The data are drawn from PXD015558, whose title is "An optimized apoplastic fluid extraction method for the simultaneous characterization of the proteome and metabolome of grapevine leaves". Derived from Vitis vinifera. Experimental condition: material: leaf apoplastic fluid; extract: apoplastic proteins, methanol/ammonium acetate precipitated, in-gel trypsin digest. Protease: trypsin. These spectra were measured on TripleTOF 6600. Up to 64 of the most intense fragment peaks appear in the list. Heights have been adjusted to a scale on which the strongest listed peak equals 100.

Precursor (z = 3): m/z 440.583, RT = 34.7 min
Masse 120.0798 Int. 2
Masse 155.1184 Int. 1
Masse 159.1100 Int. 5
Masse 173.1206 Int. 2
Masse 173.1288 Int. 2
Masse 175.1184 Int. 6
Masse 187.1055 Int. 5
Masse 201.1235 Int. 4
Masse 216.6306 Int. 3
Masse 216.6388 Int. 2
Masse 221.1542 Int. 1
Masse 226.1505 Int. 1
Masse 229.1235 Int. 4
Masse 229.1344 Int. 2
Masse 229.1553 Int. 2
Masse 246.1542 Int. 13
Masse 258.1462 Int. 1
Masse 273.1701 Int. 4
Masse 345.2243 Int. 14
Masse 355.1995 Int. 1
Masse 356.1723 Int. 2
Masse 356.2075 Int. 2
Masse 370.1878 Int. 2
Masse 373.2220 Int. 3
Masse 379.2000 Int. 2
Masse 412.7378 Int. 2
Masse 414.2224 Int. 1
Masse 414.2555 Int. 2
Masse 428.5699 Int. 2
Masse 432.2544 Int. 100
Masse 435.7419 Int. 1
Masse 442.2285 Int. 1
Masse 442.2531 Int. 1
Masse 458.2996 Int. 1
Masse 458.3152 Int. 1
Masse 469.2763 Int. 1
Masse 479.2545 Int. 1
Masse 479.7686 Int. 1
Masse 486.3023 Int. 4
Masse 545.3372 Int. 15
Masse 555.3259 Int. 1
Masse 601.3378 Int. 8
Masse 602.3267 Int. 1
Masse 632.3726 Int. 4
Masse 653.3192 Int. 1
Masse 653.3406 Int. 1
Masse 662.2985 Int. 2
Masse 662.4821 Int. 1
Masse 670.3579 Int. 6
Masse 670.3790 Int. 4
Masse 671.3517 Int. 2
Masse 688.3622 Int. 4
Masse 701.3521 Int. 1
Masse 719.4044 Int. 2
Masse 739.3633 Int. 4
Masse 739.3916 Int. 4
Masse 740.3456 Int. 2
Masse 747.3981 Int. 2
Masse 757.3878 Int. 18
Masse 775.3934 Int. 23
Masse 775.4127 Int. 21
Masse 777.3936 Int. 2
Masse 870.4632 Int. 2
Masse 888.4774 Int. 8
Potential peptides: {"[+26.0157]-KAFIDSSISVAR": "90%"}
PTMs: an acetaldehyde adduct on the N-terminus
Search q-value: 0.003
Observed mass: 1318.727 Da
Residues whose order the peaks leave open: none
Annotated peaks: 175.1184: y1, 246.1542: y2, 345.2243: y3, 432.2544: y4, 216.6306: y4^2+, 545.3372: y5, 273.1701: y5^2+, 632.3726: y6, 719.4044: y7, 155.1184: b1, 226.1505: b2, 373.2220: b3, 486.3023: b4, 601.3378: b5, 688.3622: b6, 775.3934: b7, 888.4774: b8, 229.1344: y2-NH3, 469.2763: b4-NH3, 670.3579: b6-H2O, 671.3517: b6-NH3, 757.3878: b7-H2O, 379.2000: b7-H2O^2+, 870.4632: b8-H2O, 435.7419: b8-H2O^2+, 479.2545: b9-H2O^2+, 458.3152: a4, 747.3981: a7, 159.1100: int. SV-CO, 173.1288: int. SI-CO, 187.1055: int. SV, 201.1235: int. SI, 258.1462: int. SVA, 120.0798: immonium F